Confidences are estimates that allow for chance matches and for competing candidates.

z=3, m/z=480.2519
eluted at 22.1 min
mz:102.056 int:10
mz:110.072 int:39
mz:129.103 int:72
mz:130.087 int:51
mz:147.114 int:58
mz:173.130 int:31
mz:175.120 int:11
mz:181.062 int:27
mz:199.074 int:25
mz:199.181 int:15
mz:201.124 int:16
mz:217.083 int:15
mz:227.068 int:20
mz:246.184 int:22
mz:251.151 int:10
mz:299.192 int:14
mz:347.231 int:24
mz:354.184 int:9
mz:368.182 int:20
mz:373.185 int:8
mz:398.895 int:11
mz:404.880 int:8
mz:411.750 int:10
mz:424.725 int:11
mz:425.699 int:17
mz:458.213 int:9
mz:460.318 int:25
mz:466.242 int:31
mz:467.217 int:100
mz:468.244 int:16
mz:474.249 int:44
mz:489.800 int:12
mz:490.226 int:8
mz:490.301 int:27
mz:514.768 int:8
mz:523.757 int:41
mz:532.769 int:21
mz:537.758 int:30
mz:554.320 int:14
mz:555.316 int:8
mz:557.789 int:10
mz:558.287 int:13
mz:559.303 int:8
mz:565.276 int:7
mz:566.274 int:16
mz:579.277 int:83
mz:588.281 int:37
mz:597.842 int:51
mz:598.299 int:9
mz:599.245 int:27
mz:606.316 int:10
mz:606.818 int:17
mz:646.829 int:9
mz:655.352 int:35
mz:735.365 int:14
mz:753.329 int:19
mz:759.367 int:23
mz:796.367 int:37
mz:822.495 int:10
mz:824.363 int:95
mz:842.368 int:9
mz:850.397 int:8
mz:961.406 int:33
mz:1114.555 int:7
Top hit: EDSQ[+0.9840]RPGAHLTVK, 0.99
Mods: deamidation on Q4; Elemental formula: C60H99N19O22; Calculated mass: 1437.7212 Da; Bonds covered: 10 of 12; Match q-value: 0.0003; Measured neutral mass: 1437.734 Da; Residues the ladder does not order: P6-A8
Matched peaks:
mz:102.056 int:10 [a1]
mz:110.072 int:39 [imm H]
mz:129.103 int:72 [y1-18]
mz:130.087 int:51 [y1-17]
mz:147.114 int:58 [y1]
mz:173.130 int:31 [internal TV-28]
mz:175.120 int:11 [unassigned]
mz:181.062 int:27 [unassigned]
mz:199.074 int:25 [unassigned]
mz:199.181 int:15 [unassigned]
mz:201.124 int:16 [internal TV]
mz:217.083 int:15 [a2]
mz:227.068 int:20 [b2-18]
mz:246.184 int:22 [y2]
mz:251.151 int:10 [internal HL]
mz:299.192 int:14 [y5^2+]
mz:347.231 int:24 [y3]
mz:354.184 int:9 [unassigned]
mz:368.182 int:20 [unassigned]
mz:373.185 int:8 [internal SQ[+0.9840]R]
mz:398.895 int:11 [y11^3+]
mz:404.880 int:8 [unassigned]
mz:411.750 int:10 [y8^2+]
mz:424.725 int:11 [unassigned]
mz:425.699 int:17 [unassigned]
mz:458.213 int:9 [unassigned]
mz:460.318 int:25 [y4]
mz:466.242 int:31 [unassigned]
mz:467.217 int:100 [unassigned]
mz:468.244 int:16 [unassigned]
mz:474.249 int:44 [p-18^3+]
mz:489.800 int:12 [y9^2+]
mz:490.226 int:8 [b9^2+]
mz:490.301 int:27 [unassigned]
mz:514.768 int:8 [unassigned]
mz:523.757 int:41 [unassigned]
mz:532.769 int:21 [unassigned]
mz:537.758 int:30 [b10-18^2+]
mz:554.320 int:14 [y10^2+]
mz:555.316 int:8 [unassigned]
mz:557.789 int:10 [unassigned]
mz:558.287 int:13 [unassigned]
mz:559.303 int:8 [unassigned]
mz:565.276 int:7 [unassigned]
mz:566.274 int:16 [unassigned]
mz:579.277 int:83 [unassigned]
mz:588.281 int:37 [b11-18^2+]
mz:597.842 int:51 [y11^2+]
mz:598.299 int:9 [unassigned]
mz:599.245 int:27 [b5-18]
mz:606.316 int:10 [unassigned]
mz:606.818 int:17 [unassigned]
mz:646.829 int:9 [y12-17^2+]
mz:655.352 int:35 [y12^2+]
mz:735.365 int:14 [unassigned]
mz:753.329 int:19 [b7-18]
mz:759.367 int:23 [unassigned]
mz:796.367 int:37 [unassigned]
mz:822.495 int:10 [y8]
mz:824.363 int:95 [b8-18]
mz:842.368 int:9 [b8]
mz:850.397 int:8 [unassigned]
mz:961.406 int:33 [b9-18]
mz:1114.555 int:7 [unassigned]

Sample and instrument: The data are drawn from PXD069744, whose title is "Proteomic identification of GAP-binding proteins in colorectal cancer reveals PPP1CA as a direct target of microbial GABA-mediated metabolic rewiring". Sample origin: Homo sapiens. The study looks for proteins that bind glyceraldehyde-3-phosphate (GAP) in colorectal cancer cells, as part of work linking microbial GABA, TPI1-generated GAP and YAP signalling in obesity-associated colorectal cancer. RKO cell lysates were incubated with GAP or DMSO vehicle in a drug affinity responsive target stability (DARTS) experiment, with three replicates each, and analysed by label-free proteomics. Experimental condition: strain: RKO; material: cell lysate; health: colorectal cancer; treatment: vehicle (DMSO). Enzymatic digestion was performed using trypsin. The mass spectrometer used was Orbitrap Fusion Lumos, with HCD as the fragmentation method.